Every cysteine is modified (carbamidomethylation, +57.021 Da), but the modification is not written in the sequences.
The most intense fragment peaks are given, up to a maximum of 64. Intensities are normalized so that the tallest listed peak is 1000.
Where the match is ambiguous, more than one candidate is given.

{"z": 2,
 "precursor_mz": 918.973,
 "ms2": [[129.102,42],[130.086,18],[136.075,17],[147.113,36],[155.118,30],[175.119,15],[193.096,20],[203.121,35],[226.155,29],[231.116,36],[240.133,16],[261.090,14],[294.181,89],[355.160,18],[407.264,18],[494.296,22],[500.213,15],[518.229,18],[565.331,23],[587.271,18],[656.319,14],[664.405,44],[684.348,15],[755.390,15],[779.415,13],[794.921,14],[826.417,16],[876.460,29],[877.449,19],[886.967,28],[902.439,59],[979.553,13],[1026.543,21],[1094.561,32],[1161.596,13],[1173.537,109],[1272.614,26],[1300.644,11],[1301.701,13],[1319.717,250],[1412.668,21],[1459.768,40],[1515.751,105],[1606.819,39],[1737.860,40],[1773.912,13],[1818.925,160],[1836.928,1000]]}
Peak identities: [(129.102, "y1-18"), (130.086, "y1-17"), (147.113, "y1"), (203.121, "a2"), (231.116, "b2"), (294.181, "y2"), (407.264, "y3"), (494.296, "y4"), (500.213, "b5-18"), (518.229, "b5"), (565.331, "y5"), (587.271, "b11(2+)"), (656.319, "PKDTVD internal"), (664.405, "y6"), (779.415, "y7"), (794.921, "y15-18(2+)"), (979.553, "y9"), (1094.561, "y10"), (1173.537, "b11"), (1272.614, "b12"), (1301.701, "y12-18"), (1319.717, "y12"), (1412.668, "b14-18"), (1459.768, "y14-18"), (1606.819, "y15"), (1737.860, "y16"), (1836.928, "p")]
Best hit: VMEGTPKDTVDVASLFK, probability 0.99
PTMs: none | Molecular formula: C81H133N19O27S | Calculated mass: 1835.9339 Da | Backbone bonds with an ion: 12 of 16 | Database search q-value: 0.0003 | Protein: Peroxiredoxin-5 (NEMVEDRAFT_v1g211830, A7SG98) | Organism: Nematostella vectensis | Measured neutral mass: 1835.931 Da | Order not fixed by the main ion series: E3-T5, P6-K7, T9-V10

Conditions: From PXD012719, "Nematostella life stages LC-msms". Material from Nematostella vectensis was analysed. Protein cleavage by trypsin. Instrument: Q Exactive. The peak lists were processed by MaxQuant, which moves fragments of known charge to their 1+ m/z.